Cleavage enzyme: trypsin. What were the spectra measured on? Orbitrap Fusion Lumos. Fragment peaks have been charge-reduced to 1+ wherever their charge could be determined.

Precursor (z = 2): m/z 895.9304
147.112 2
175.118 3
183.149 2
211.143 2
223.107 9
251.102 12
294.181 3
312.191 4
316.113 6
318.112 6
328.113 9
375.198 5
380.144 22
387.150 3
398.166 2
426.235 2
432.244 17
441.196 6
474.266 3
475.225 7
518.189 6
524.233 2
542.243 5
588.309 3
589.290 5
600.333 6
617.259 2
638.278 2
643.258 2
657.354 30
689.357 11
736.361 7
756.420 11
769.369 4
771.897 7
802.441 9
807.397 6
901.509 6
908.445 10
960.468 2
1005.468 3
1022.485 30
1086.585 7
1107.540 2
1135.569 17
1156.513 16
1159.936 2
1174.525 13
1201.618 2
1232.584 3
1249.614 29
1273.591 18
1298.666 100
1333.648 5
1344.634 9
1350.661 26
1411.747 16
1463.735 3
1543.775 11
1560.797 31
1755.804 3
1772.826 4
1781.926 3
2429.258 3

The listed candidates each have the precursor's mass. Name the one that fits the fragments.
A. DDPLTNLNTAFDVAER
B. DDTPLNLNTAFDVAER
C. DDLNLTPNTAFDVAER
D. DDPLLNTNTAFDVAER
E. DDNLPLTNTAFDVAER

A.

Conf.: confident, 99%
Assignments: y1 (175.12); y3 (375.20); y4 (474.27); y5 (589.29); y6 (736.36); y7 (807.40); y8 (908.45); y9 (1022.49); y10 (1135.57); y11 (1249.61); y12 (1350.66); y13 (1463.74); y14 (1560.80); b3 (328.11); b4 (441.20); b5 (542.24); b7 (769.37); y9-NH3 (1005.47); y11-NH3 (1232.58); y14-NH3 (1543.78); y14-H2O++ (771.90); b5-H2O (524.23); b6-H2O (638.28); int PLT-H2O (294.18); int PLT (312.19); int PLTN (426.24)